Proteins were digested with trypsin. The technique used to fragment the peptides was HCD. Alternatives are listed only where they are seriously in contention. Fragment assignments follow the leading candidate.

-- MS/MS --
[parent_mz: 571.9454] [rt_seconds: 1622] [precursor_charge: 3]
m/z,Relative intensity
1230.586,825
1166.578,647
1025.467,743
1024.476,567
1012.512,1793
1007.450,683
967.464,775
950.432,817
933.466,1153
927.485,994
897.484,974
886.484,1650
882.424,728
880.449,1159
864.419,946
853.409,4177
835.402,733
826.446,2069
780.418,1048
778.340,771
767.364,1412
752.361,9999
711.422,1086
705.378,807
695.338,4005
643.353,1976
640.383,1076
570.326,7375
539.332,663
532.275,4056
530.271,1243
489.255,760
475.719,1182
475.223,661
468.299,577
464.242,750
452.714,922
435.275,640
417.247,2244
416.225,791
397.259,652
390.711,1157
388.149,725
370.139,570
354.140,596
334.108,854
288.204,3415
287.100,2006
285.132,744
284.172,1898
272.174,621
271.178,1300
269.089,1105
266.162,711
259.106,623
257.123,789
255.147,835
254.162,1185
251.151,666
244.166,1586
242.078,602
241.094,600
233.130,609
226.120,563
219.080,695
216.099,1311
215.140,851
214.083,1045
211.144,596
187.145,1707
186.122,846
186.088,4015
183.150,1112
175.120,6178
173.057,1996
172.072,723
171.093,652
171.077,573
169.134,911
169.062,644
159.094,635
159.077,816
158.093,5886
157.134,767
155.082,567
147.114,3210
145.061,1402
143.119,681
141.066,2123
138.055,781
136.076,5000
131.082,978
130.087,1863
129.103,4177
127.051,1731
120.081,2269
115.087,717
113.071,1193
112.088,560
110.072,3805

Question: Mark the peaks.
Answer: 147.114 -> y1; 284.172 -> y2; 397.259 -> y3; 468.299 -> y4; 539.332 -> y5; 640.383 -> y6; 711.422 -> y7; 826.446 -> y8; 897.484 -> y9; 1012.512 -> y10; 1230.586 -> y12; 186.088 -> b2; 129.103 -> y1-H2O; 130.087 -> y1-NH3; 266.162 -> y2-H2O; 880.449 -> y9-NH3; 169.062 -> b2-NH3; 354.140 -> b5-NH3; 158.093 -> a2; 334.108 -> internal AM[Oxidation]D; 110.072 -> imm. H; 159.094 -> a2 13C

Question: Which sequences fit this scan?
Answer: NAGGAIAM[Oxidation]DADATAALHK
Est. probability: 99%

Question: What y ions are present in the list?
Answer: y1, y2, y3, y4, y5, y6, y7, y8, y9, y10 and y12.

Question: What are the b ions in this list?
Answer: b2.

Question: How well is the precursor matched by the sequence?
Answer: The calculated value is m/z 571.9457, and the resulting error is -0.5 ppm.